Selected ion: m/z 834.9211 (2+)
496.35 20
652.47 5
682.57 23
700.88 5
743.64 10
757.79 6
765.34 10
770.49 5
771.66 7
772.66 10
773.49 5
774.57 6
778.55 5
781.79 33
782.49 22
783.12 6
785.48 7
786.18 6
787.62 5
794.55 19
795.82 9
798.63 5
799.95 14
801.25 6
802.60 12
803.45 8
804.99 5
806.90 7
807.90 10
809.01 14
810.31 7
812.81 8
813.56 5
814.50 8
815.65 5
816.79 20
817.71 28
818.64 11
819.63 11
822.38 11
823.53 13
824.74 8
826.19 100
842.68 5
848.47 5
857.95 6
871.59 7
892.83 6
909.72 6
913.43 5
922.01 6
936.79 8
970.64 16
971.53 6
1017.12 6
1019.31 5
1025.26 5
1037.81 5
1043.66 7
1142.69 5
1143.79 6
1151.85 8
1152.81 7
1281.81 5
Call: QFIENQQVSVSYAR, 0.99
Modified residues: none; Chemical formula: C73H113N21O24; Monoisotopic mass: 1667.8267 Da; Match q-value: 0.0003; From protein: RRM domain-containing protein (SELMODRAFT_3378, D8R004); Protein's organism: Selaginella moellendorffii; Observed mass: 1667.828 Da
Identified fragments: precursor-H2O 2+ at 826.19 | y7 at 781.79 | y6 at 682.57 | y4 at 496.35 | b8-NH3 at 970.64 | b6-NH3 at 743.64 | y10 at 1151.85 | b7-NH3 at 871.59 | y10 M+1 at 1152.81 | b8-NH3 M+1 at 971.53 | y8 at 909.72 | y9 at 1037.81

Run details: Source organism: Selaginella moellendorffii. The sample: run type: fraction series; material: green tissue; extract: native protein extract, size exclusion chromatography; fraction: SEC fraction 05. enzyme=trypsin. Instrument | Orbitrap Fusion Lumos. Fragment m/z values are accurate only to about 0.5.